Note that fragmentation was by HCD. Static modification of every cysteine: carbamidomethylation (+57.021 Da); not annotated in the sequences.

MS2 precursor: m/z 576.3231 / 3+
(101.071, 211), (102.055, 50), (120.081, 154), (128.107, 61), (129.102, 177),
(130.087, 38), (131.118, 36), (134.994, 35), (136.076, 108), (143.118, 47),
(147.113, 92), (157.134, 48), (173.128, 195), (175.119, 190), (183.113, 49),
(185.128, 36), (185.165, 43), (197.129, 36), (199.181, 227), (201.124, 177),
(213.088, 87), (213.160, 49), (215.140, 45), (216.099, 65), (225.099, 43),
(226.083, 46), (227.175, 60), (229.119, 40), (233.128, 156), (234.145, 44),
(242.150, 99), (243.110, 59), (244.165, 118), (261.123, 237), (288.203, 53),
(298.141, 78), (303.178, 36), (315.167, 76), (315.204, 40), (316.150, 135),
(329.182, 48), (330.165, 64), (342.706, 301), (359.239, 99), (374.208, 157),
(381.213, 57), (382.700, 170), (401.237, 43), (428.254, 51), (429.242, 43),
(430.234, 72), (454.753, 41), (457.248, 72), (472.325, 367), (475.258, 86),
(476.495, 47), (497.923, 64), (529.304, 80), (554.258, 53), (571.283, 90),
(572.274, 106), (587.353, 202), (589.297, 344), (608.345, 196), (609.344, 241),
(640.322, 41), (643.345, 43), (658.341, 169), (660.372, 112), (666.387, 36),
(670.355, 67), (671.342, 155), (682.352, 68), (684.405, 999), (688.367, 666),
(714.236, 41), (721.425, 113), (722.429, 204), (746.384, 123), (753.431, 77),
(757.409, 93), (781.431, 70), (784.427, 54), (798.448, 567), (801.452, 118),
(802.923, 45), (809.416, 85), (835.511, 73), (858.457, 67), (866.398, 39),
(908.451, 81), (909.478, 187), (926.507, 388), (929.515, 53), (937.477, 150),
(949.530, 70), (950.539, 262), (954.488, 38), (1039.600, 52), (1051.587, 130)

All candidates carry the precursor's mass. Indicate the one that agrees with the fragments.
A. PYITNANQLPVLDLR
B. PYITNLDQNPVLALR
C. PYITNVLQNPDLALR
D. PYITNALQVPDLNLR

It's C: PYITNVLQNPDLALR. Count the b and y ions that match: 6 for A, 8 for B, 17 for C and 6 for D.

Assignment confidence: 0.99
Interpreted peaks: [(684.41, "y6"), (688.37, "b6"), (798.45, "y7"), (926.51, "y8"), (472.33, "y4"), (589.30, "b5"), (342.71, "y6²⁺"), (261.12, "b2"), (101.07, "imm Q"), (587.35, "y5"), (175.12, "y1"), (909.48, "y8-NH3"), (201.12, "internal DL-CO"), (374.21, "b3"), (233.13, "a2"), (671.34, "b6-NH3"), (801.45, "b7"), (660.37, "a6"), (136.08, "imm Y"), (572.27, "b5-NH3"), (359.24, "y3"), (242.15, "internal LQ"), (571.28, "b5-H2O"), (213.09, "internal PD"), (475.26, "b4"), (315.17, "internal TNV"), (457.25, "b4-H2O"), (670.36, "b6-H2O"), (216.10, "internal TN"), (243.11, "b2-H2O"), (784.43, "b7-NH3"), (929.52, "b8"), (288.20, "y2"), (1039.60, "y9"), (213.16, "internal VL"), (157.13, "internal LA-CO"), (329.18, "internal ITN"), (215.14, "internal IT"), (185.17, "internal VL-CO"), (454.75, "y8-H2O²⁺"), (229.12, "internal DL"), (197.13, "internal IT-H2O"), (185.13, "internal LA")]